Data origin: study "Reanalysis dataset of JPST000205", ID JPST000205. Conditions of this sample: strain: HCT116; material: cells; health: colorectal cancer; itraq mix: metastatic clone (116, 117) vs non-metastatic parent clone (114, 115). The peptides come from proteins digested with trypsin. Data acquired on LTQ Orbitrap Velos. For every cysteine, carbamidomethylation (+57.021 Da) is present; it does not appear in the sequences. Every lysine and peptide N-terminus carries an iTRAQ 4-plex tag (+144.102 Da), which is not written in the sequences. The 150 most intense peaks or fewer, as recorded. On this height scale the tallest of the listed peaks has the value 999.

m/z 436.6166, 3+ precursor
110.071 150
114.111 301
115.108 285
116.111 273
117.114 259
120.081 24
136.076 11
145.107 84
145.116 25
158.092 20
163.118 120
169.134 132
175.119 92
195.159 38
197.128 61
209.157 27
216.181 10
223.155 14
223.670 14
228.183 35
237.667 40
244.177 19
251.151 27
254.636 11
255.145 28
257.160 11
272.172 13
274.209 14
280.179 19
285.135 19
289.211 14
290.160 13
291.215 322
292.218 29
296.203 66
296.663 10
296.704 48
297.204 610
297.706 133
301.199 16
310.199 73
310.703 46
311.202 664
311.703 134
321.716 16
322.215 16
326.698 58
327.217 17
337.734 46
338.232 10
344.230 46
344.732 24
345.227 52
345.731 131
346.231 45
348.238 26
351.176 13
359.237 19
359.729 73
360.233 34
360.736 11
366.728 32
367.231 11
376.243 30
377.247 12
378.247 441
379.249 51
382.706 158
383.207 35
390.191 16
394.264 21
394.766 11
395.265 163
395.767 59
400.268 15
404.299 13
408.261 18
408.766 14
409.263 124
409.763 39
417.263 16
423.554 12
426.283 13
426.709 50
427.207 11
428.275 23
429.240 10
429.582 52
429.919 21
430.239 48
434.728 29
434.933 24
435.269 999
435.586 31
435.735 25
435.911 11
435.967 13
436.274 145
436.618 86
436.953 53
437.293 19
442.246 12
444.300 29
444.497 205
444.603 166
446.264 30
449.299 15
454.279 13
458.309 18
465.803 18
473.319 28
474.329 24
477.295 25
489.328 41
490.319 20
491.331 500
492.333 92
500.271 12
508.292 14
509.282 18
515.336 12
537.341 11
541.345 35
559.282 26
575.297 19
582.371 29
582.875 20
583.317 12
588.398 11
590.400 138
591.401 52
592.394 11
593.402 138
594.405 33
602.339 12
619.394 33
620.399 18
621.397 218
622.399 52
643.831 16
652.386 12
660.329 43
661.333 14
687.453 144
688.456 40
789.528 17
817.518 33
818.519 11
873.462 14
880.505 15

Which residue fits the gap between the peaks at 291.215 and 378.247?
Gap: 87.032 | Match: serine (S) | Residue mass: 87.032

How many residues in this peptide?
It contains 8 residues.

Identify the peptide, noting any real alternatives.
1. KGFPVLSK - 0.99

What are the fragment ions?
311.202: b3^2, 491.331: y3, 378.247: y2, 291.215: y1, 114.111: reporter, 115.108: reporter, 116.111: reporter, 117.114: reporter, 621.397: b3, 687.453: y5, 590.400: y4, 593.402: a3, 311.703: b3^2+i, 169.134: internal PV-28, 409.263: b5^2, 492.333: y3+i, 436.618: prec^3, 145.107: intact tag, 359.729: b4^2, 197.128: internal PV, 436.953: prec^3+i, 591.401: y4+i, 622.399: b3+i, 379.249: y2+i, 344.230: y5^2, 688.456: y5+i, 237.667: b2^2, 409.763: b5^2+i, 360.233: y2-18, 817.518: b5, 594.405: a3+i, 292.218: y1+i, 473.319: y3-18, 209.157: b1^2, 344.732: y5^2+i, 120.081: immonium F, 474.329: b2, 437.293: prec^3+2i, 465.803: b6^2, 789.528: a5, 818.519: b5+i, 592.394: y4+2i

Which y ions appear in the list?
y1, y2, y3, y4 and y5.

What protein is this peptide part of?
Protein arginine N-methyltransferase 5 (PRMT5, O14744), residues 241 to 248.

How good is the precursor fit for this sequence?
Taking 436.6186 as the calculated m/z, the error equals -4.5 ppm.

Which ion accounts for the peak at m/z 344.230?
m/z 344.230 = y5^2; the last 5 residues (PVLSK), charge 2+.